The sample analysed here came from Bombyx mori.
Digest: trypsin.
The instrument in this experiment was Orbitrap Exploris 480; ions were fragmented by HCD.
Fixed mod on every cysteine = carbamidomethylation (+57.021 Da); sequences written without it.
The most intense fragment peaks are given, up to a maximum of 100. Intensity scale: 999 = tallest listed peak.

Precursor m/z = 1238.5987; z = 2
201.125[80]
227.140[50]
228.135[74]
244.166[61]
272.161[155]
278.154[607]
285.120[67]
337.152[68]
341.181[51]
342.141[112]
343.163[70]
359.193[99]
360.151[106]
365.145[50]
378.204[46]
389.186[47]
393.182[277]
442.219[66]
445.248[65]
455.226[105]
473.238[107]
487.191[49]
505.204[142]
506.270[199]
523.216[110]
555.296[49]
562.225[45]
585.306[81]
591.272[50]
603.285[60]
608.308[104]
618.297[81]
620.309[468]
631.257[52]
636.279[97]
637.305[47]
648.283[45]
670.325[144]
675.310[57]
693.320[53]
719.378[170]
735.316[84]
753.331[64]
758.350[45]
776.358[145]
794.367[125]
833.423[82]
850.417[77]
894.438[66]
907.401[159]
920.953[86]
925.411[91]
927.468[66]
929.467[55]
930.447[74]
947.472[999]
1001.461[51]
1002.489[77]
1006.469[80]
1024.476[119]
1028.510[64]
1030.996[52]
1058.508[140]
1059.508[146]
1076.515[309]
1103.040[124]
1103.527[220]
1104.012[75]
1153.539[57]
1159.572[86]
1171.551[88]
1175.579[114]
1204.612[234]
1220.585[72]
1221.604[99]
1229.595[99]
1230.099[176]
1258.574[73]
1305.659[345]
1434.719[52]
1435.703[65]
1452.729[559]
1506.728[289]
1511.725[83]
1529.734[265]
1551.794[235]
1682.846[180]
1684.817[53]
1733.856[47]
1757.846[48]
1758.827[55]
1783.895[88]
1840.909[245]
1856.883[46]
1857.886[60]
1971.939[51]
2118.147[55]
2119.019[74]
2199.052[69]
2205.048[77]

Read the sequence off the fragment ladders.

Since the precursor at m/z 1238.5987 has charge 2+, its neutral mass is 2475.183 Da.

y ladder as read from the C-terminus, with water plus a proton (19.018) as the base:
y2 278.154: +259.136 = possibly K + M (order not shown)
y3 393.182: +115.028 = D
y4 506.270: +113.088 = L/I
y5 620.309: +114.039 = N
y6 719.378: +99.069 = V
y7 850.417: +131.039 = M
y8 947.472: +97.055 = P
y9 1076.515: +129.043 = E
y10 1204.612: +128.097 = K
y11 1305.659: +101.047 = T
y12 1452.729: +147.070 = F
y13 1551.794: +99.065 = V
y14 1682.846: +131.052 = M
y15 1783.895: +101.049 = T
y16 1840.909: +57.014 = G
y 2205.048: +364.139 = a stretch that the mass alone does not identify
The gap from the last y ion to the whole peptide (MH+) is 271.14, which corresponds to possibly D + R (order not shown)

For the b series, read from the N-terminus and start from a proton (1.007):
b 272.161: +271.154 = a stretch that the mass alone does not identify
b 359.193: +87.032 = S
b 473.238: +114.045 = a mass that would fit N, or G + G
b 693.320: +220.082 = possibly G + Y (order not shown)
b 794.367: +101.047 = T
b 925.411: +131.044 = M
b 1024.476: +99.065 = V
b 1171.551: +147.075 = F
b 1529.734: +358.183 = a stretch that the mass alone does not identify
b 1856.883: +327.149 = a stretch that the mass alone does not identify
b 2199.052: +342.169 = possibly R + W (order not shown)
Between the last b ion and the whole peptide (MH+ - H2O): 259.13 = possibly K + M (order not shown)

Across the two ladders, b 473.238 to the complement of y 1840.909: 163.05 = Y

The steps fix <gap 271.154>S<gap 114.045>YGTMVFTKEPMVNLD<gap 259.136>, where a mass stands for residues that they leave open. Mass does not tell L from I, so L stands for either.

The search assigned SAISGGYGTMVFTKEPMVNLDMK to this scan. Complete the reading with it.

- SAI: calculated 271.153, observed 271.154
- GG: calculated 114.043, observed 114.045
- MK: calculated 259.135, observed 259.136
The whole peptide comes to 2475.185 Da, against 2475.183 measured.

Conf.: firm
Ions assigned:
mz,ion
201.125,internal IS
228.135,internal NL
244.166,a3
272.161,b3
278.154,y2
341.181,b4-H2O
343.163,internal NLD
359.193,b4
365.145,internal SGGY
389.186,internal GTMV
393.182,y3
455.226,b6-H2O
473.238,b6
506.270,y4
555.296,internal PMVNL
603.285,y5-NH3
618.297,b7-H2O
620.309,y5
670.325,internal PMVNLD
675.310,b8-H2O
693.320,b8
719.378,y6
776.358,b9-H2O
794.367,b9
850.417,y7
907.401,b10-H2O
920.953,y16^2
925.411,b10
929.467,y8-H2O
930.447,y8-NH3
947.472,y8
1002.489,y17^2
1006.469,b11-H2O
1024.476,b11
1030.996,y18^2
1058.508,y9-H2O
1059.508,y19^2
1076.515,y9
1153.539,b12-H2O
1159.572,y21^2
1171.551,b12
1204.612,y10
1229.595,precursor-H2O^2
1230.099,precursor-NH3^2
1305.659,y11
1434.719,y12-H2O
1435.703,y12-NH3
1452.729,y12
1511.725,b15-H2O
1529.734,b15
1551.794,y13
1682.846,y14
1783.895,y15
1840.909,y16
1856.883,b18
1857.886,b18 iso1
2199.052,b21
2205.048,y20